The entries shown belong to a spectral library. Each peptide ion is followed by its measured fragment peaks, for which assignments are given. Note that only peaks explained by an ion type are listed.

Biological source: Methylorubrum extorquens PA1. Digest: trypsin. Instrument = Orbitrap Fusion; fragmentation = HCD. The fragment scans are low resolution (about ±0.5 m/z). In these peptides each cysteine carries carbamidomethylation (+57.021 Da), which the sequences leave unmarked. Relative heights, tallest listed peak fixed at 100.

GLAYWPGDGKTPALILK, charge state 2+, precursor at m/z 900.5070
136.14=16% immonium Y,
147.16=11% y1+,
159.02=24% immonium W,
171.03=28% b2+,
242.15=75% b3+,
260.13=24% y2+,
373.31=14% y3+,
377.16=46% a4+,
405.22=43% b4+,
406.31=12% b4+ iso1,
557.16=10% y11++,
563.35=42% a5+,
591.32=38% b5+,
596.54=9% y12-H2O++,
605.72=100% y12++,
654.51=18% y6+,
655.51=10% y6+ iso1,
698.83=60% y13++,
755.55=13% y7+,
756.49=8% y7+ iso1,
940.66=14% y9+,
941.65=8% y9+ iso1,
1112.74=11% y11+,
1113.87=9% y11+ iso1,
1191.83=8% y12-H2O+,
1192.88=8% y12-H2O+ iso1,
1209.72=94% y12+,
1395.80=12% y13+
Probability: 99%

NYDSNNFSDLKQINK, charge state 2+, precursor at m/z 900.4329
129.16=15% y1-H2O+,
136.18=17% immonium Y,
147.11=12% y1+,
250.14=100% a2+,
261.24=76% y2+,
278.17=34% b2+,
376.14=12% b3-NH3+,
484.40=22% y4-H2O+,
630.51=18% y5+,
704.70=33% y12++,
743.64=28% y6+,
770.43=12% b13++,
945.66=23% y8+,
1092.64=17% y9+,
1206.88=12% y10+,
1522.87=18% y13+
Probability: 99%

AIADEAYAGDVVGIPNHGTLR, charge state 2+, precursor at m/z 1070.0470
175.10=9% y1+,
185.17=7% b2+,
446.28=11% y4+,
571.24=10% b6+,
583.36=9% y5+,
697.45=8% y6+,
703.56=6% y14++,
734.49=12% b7+,
794.50=100% y7+,
795.58=16% y7+ iso1,
805.44=9% b8+,
820.55=9% y16++,
885.14=10% y17++,
907.35=10% y8+,
964.50=43% y9+,
965.61=11% y9+ iso1,
977.62=14% b10+,
978.72=7% b10+ iso1,
1061.03=19% parent-H2O++,
1063.59=26% y10+,
1064.70=10% y10+ iso1,
1076.59=6% b11+,
1162.74=9% y11+,
1232.64=8% b13+,
1334.83=37% y13+,
1335.78=6% y13+ iso1,
1405.89=17% y14+,
1406.76=7% y14+ iso1,
1568.87=8% y15+
Probability: 99%